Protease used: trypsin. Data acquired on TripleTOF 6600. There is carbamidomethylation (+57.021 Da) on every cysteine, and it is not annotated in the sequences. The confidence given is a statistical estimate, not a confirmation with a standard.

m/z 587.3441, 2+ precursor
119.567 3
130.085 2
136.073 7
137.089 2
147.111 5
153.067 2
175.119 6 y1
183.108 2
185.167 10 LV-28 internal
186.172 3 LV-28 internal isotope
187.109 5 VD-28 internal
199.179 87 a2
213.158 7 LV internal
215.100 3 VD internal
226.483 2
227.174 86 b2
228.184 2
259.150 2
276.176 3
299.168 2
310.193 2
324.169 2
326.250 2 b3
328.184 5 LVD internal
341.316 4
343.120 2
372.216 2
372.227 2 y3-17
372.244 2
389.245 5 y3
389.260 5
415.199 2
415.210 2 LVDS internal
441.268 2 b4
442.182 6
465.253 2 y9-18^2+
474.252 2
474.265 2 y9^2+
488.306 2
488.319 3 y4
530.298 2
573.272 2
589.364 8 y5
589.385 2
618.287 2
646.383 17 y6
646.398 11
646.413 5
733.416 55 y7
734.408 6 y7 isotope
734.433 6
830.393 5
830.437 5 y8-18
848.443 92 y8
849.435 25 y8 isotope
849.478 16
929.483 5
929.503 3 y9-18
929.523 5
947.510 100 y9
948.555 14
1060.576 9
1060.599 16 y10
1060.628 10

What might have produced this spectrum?
ILVDSGTVITR
Assignment confidence: 99%
Lower-ranked matches: none close

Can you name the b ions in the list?
b2, b3 and b4.

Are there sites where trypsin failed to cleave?
The peptide contains none.

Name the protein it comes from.
Aspartyl protease family protein (VvCHDh000056_8, A0A438FES6), residues 393 to 403; the same sequence is also encoded elsewhere (other genes: 3).

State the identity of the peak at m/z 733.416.
The m/z 733.416 peak is y7, meaning the last 7 residues (SGTVITR), charge 1+.